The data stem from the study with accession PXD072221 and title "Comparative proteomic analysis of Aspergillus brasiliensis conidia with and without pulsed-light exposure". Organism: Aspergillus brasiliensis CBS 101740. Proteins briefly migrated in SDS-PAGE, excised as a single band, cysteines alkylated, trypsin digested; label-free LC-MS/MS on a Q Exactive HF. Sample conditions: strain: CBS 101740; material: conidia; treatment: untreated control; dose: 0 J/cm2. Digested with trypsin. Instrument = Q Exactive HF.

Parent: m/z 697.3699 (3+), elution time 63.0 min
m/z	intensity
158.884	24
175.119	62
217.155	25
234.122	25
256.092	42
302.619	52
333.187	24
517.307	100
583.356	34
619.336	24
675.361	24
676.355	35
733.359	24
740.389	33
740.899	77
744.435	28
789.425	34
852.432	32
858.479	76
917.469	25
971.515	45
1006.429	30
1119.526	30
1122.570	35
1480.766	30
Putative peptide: DTGIGM[Oxidation]TKADLINNLGTIAR (90%)
Modified residues: oxidation on M6
Monoisotopic mass: 2089.0838 Da
Explained intensity: 35%
Cleavages seen: 5 of 19
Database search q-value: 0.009
From protein: Histidine kinase/HSP90-like ATPase domain-containing protein (ASPBRDRAFT_131464, A0A1L9UCE4)
Protein's organism: Aspergillus brasiliensis
Observed mass: 2089.088 Da
Ion assignments:
158.884	24	?
175.119	62	y1
217.155	25	?
234.122	25	?
256.092	42	b3-H2O
302.619	52	?
333.187	24	?
517.307	100	y5
583.356	34	?
619.336	24	?
675.361	24	?
676.355	35	?
733.359	24	?
740.389	33	?
740.899	77	?
744.435	28	y7
789.425	34	?
852.432	32	?
858.479	76	y8
917.469	25	?
971.515	45	?
1006.429	30	?
1119.526	30	b11
1122.570	35	?
1480.766	30	?